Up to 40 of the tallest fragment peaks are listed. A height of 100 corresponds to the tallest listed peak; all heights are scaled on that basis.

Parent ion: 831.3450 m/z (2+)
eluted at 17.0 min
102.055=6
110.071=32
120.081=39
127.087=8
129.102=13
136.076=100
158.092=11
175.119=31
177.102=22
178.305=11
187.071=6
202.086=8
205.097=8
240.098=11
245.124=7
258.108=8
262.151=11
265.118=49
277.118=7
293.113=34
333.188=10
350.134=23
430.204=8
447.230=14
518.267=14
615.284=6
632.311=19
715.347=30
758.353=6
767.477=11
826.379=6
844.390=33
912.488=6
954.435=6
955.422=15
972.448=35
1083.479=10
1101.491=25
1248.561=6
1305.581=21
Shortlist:
* YEGFEQEM(ox)NANASR (99%)
PTMs: oxidation on M8 | Chemical formula: C68H100N20O27S | Explained intensity: 82% | Backbone bonds with an ion: 8 of 13 | Protein match: Spectrin beta chain (O3P69_005118, A0AAW0UD94) | Residues: 888-901 | Protein's organism: Scylla paramamosain | Precursor neutral mass: 1660.675 Da | Order not fixed by the main ion series: Y1-E2, F4-M8
Fragment matches:
102.055=6 <imm. E>
110.071=32 <none>
120.081=39 <imm. F>
127.087=8 <none>
129.102=13 <none>
136.076=100 <imm. Y>
158.092=11 <y1-NH3>
175.119=31 <y1>
177.102=22 <internal-GF-CO>
178.305=11 <none>
187.071=6 <internal-EG>
202.086=8 <none>
205.097=8 <internal-GF>
240.098=11 <internal-EQ-H2O>
245.124=7 <y2-NH3>
258.108=8 <internal-EQ>
262.151=11 <y2>
265.118=49 <a2>
277.118=7 <internal-FE>
293.113=34 <b2>
333.188=10 <y3>
350.134=23 <b3>
430.204=8 <y4-NH3>
447.230=14 <y4>
518.267=14 <y5>
615.284=6 <y6-NH3>
632.311=19 <y6>
715.347=30 <y7-CH4SO>
758.353=6 <none>
767.477=11 <none>
826.379=6 <none>
844.390=33 <y8-CH4SO>
912.488=6 <none>
954.435=6 <none>
955.422=15 <none>
972.448=35 <y9-CH4SO>
1083.479=10 <none>
1101.491=25 <y10-CH4SO>
1248.561=6 <y11-CH4SO>
1305.581=21 <y12-CH4SO>

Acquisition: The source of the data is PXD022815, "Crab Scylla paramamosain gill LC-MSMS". The biological source of the sample is Scylla paramamosain. The proteins underwent trypsin digestion. The measurements used Orbitrap Fusion Lumos as the mass spectrometer and HCD for fragmentation.